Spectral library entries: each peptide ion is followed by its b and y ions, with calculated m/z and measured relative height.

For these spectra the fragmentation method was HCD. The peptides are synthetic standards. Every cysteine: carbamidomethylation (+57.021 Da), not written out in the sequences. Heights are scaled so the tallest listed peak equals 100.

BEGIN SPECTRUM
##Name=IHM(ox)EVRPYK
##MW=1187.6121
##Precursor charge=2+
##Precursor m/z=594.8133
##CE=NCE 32
* (538.271 : 100) y8++
* (251.150 : 65) b2
* (938.476 : 52) y7
* (563.330 : 42) y4
* (147.113 : 25) y1
* (791.441 : 17) y6
* (407.229 : 10) y3
* (662.398 : 9) y5
* (782.398 : 9) b6
END SPECTRUM

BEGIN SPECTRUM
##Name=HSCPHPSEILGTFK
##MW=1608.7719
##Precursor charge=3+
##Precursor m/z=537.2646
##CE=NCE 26
* (496.277 : 100) y9++
* (619.241 : 61) b5
* (991.546 : 51) y9
* (310.124 : 38) b5++
* (147.113 : 37) y1
* (736.864 : 36) y13++
* (894.493 : 23) y8
* (294.181 : 15) y2
* (225.098 : 14) b2
* (807.461 : 13) y7
* (579.772 : 12) b10++
* (565.334 : 8) y5
* (523.230 : 7) b9++
* (608.282 : 7) b11++
* (452.250 : 7) y4
* (658.806 : 6) b12++
* (385.129 : 6) b3
* (466.688 : 6) b8++
* (678.419 : 6) y6
* (613.332 : 6) y11++
* (402.166 : 5) b7++
END SPECTRUM

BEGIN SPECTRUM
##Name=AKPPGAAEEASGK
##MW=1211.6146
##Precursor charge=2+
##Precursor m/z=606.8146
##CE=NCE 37
* (507.249 : 100) y11++
* (458.722 : 47) y10++
* (916.437 : 36) y10
* (1013.490 : 21) y11
* (819.384 : 14) y9
* (204.134 : 7) y2
* (291.166 : 6) y3
* (200.139 : 6) b2
* (147.113 : 6) y1
* (362.203 : 5) y4
* (491.246 : 4) y5
* (691.326 : 3) y7
END SPECTRUM

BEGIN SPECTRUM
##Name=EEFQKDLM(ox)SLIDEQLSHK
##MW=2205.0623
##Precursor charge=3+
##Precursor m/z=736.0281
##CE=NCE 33
* (856.416 : 100) y7
* (969.500 : 80) y8
* (284.172 : 41) y2
* (371.198 : 40) y6++
* (371.204 : 40) y3
* (259.092 : 29) b2
* (147.113 : 28) y1
* (741.389 : 26) y6
* (1169.616 : 22) y10
* (484.288 : 21) y4
* (612.346 : 17) y5
* (1082.584 : 14) y9
* (1124.493 : 13) b9
* (836.932 : 12) y14++
* (890.425 : 12) b7
* (485.254 : 10) y8++
* (777.341 : 8) b6
* (1037.461 : 6) b8
* (974.496 : 6) y16++
* (715.371 : 6) y12++
* (428.712 : 6) y7++
* (585.312 : 5) y10++
* (406.161 : 4) b3
END SPECTRUM

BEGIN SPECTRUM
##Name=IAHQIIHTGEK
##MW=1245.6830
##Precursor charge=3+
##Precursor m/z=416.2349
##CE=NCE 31
* (531.788 : 100) y9++
* (434.225 : 79) y4
* (147.113 : 71) y1
* (571.283 : 59) y5
* (567.307 : 58) y10++
* (450.246 : 46) b4
* (563.330 : 45) b5
* (925.510 : 37) y8
* (684.367 : 37) y6
* (797.452 : 32) y7
* (333.177 : 31) y3
* (185.128 : 28) b2
* (286.145 : 23) y5++
* (322.187 : 19) b3
* (550.796 : 11) b10++
END SPECTRUM

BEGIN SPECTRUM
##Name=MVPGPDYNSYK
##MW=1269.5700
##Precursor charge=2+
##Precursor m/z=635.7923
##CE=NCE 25
* (520.738 : 100) y9++
* (1040.468 : 17) y9
* (231.116 : 5) b2
* (943.416 : 4) y8
* (443.701 : 3) y7++
* (886.394 : 3) y7
* (674.314 : 2) y5
* (570.272 : 1) y10++
* (147.113 : 1) y1
* (472.211 : 1) y8++
* (511.251 : 1) y4
* (789.341 : 1) y6
END SPECTRUM

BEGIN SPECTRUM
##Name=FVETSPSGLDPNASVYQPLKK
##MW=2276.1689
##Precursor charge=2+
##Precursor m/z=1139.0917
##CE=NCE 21
* (1244.700 : 100) y11
* (1033.484 : 75) b10
* (857.462 : 42) y16++
* (485.345 : 34) y4
* (1016.023 : 26) y19++
* (1713.917 : 23) y16
* (1359.727 : 21) y12
* (951.502 : 19) y18++
* (900.978 : 14) y17++
* (564.266 : 11) b5
* (918.457 : 11) b9
* (776.466 : 8) y6
* (613.403 : 7) y5
* (1792.839 : 7) b17
* (962.567 : 6) y8
* (247.144 : 6) b2
* (1529.832 : 6) y14
* (376.187 : 5) b3
* (477.234 : 5) b4
END SPECTRUM

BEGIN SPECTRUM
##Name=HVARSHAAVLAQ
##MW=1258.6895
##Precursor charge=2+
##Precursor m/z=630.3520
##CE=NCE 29
* (465.257 : 100) b9++
* (521.799 : 65) b10++
* (415.723 : 55) b8++
* (557.317 : 43) b11++
* (147.076 : 18) y1
* (218.114 : 15) y2
* (929.506 : 12) b9
* (237.135 : 9) b2
* (380.204 : 8) b7++
* (1042.590 : 7) b10
* (331.198 : 6) y3
* (1023.569 : 6) y10
* (1113.628 : 6) b11
* (830.438 : 5) b8
* (688.364 : 3) b6
* (759.401 : 3) b7
* (430.266 : 2) y4
* (344.686 : 1) b6++
* (464.273 : 1) b4
* (1122.638 : 1) y11
* (501.303 : 1) y5
* (551.305 : 1) b5
* (561.823 : 1) y11++
* (572.340 : 1) y6
* (308.172 : 1) b3
* (952.532 : 1) y9
* (796.431 : 1) y8
* (709.399 : 1) y7
END SPECTRUM

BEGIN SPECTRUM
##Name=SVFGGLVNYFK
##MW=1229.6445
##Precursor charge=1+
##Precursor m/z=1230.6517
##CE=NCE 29
* (571.287 : 100) y4
* (1044.551 : 59) y9
* (670.356 : 54) y5
* (937.478 : 47) b9
* (897.483 : 33) y8
* (561.303 : 27) b6
* (660.372 : 21) b7
* (457.245 : 19) y3
* (774.414 : 19) b8
* (840.461 : 18) y7
* (1084.546 : 15) b10
* (448.219 : 13) b5
* (783.440 : 12) y6
* (294.181 : 12) y2
END SPECTRUM

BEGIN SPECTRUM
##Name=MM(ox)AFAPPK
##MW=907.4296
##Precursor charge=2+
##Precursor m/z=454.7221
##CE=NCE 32
* (341.218 : 100) y3
* (630.361 : 35) y6
* (244.166 : 26) y2
* (279.083 : 19) b2
* (412.255 : 16) y4
* (147.113 : 14) y1
* (559.324 : 10) y5
* (350.120 : 10) b3
* (568.226 : 9) b5
* (777.396 : 9) y7
* (389.202 : 4) y7++
* (497.189 : 2) b4
* (280.166 : 2) y5++
END SPECTRUM

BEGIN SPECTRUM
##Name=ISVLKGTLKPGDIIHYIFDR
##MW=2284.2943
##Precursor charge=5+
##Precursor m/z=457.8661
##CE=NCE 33
* (673.349 : 100) y11++
* (713.362 : 77) y5
* (850.421 : 55) y6
* (550.298 : 54) y4
* (437.214 : 45) y3
* (425.714 : 39) y6++
* (449.235 : 39) y11+++
* (175.119 : 32) y1
* (624.822 : 25) y10++
* (662.711 : 24) y17+++
* (625.016 : 17) y16+++
* (963.505 : 16) y7
* (582.318 : 12) y15+++
* (699.440 : 11) b7
* (737.396 : 10) y12++
* (201.123 : 10) b2
* (605.364 : 9) b12++
* (661.906 : 8) b13++
* (1345.690 : 7) y11
* (300.192 : 6) b3
* (538.798 : 6) y8++
* (872.973 : 6) y15++
* (482.256 : 5) y7++
* (290.146 : 5) y2
* (491.933 : 5) y12+++
* (1248.637 : 4) y10
* (596.311 : 3) y9++
* (1076.589 : 3) y8
* (1191.616 : 3) y9
END SPECTRUM

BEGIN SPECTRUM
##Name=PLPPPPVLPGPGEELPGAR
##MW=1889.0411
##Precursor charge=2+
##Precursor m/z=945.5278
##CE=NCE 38
* (1079.548 : 100) y11
* (211.144 : 63) b2
* (1485.806 : 49) y15
* (175.119 : 48) y1
* (743.407 : 44) y15++
* (405.250 : 40) b4
* (308.197 : 38) b3
* (1388.753 : 27) y14
* (400.230 : 27) y4
* (540.278 : 21) y11++
* (791.933 : 21) y16++
* (513.314 : 19) y5
* (1582.859 : 18) y16
* (982.495 : 14) y10
* (1192.632 : 14) y12
* (925.474 : 10) y9
* (642.357 : 9) y6
* (463.241 : 6) y9++
END SPECTRUM

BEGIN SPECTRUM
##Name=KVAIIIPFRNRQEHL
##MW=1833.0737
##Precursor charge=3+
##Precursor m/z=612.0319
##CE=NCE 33
* (803.962 : 100) y13++
* (853.497 : 39) y14++
* (711.902 : 20) y11++
* (768.444 : 18) y12++
* (655.360 : 9) y10++
* (598.818 : 6) y9++
* (228.171 : 6) b2
* (132.102 : 5) y1
* (269.161 : 4) y2
* (299.208 : 4) b3
* (412.292 : 2) b4
* (1196.628 : 1) y9
* (682.363 : 1) y5
* (526.262 : 1) y4
* (476.757 : 1) y7++
* (783.467 : 1) b13++
* (398.203 : 1) y3
* (525.376 : 1) b5
END SPECTRUM